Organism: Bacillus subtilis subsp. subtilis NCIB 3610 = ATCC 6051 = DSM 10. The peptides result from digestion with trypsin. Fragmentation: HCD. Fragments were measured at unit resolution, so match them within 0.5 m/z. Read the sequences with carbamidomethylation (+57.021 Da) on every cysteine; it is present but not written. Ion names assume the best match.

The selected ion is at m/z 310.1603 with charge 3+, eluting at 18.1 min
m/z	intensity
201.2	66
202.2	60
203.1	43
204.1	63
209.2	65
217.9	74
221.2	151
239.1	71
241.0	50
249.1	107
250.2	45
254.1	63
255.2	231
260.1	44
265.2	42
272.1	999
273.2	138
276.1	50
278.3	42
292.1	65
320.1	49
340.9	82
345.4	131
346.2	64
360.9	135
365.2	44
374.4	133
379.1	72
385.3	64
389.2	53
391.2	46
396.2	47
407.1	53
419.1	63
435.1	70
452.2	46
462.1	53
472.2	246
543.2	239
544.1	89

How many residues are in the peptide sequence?
Residues: 8.

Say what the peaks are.
272.1 [y2], 385.3 [y3], 472.2 [y4], 543.2 [y5], 340.9 [y6²⁺], 391.2 [y7²⁺], 249.1 [b2], 254.1 [y2-H2O], 221.2 [a2], 255.2 [y2-NH3 or y7-H2O³⁺]

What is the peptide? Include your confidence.
M[+15.9949]THASIPR (99%)

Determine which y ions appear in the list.
y2, y3, y4, y5, y6 and y7.